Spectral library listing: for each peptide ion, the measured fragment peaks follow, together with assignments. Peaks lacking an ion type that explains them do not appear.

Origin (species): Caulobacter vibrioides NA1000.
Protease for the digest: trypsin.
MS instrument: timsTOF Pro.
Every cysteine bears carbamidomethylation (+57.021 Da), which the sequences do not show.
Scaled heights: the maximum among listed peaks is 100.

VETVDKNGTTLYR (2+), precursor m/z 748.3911
312.154 <1> <b3-18>
330.165 <3> <b3>
338.179 <1> <y2>
476.760 <2> <y8(2+)>
544.260 <2> <b5>
552.314 <2> <y4>
625.816 <1> <y11-17(2+)>
710.383 <5> <y6>
739.883 <2> <p-17(2+)>
824.426 <6> <y7>
952.524 <4> <y8>
1067.543 <3> <y9>
1166.607 <4> <y10>
1267.661 <15> <y11>
1396.712 <7> <y12>
1495.776 <100> <p>
Estimated confidence: 0.99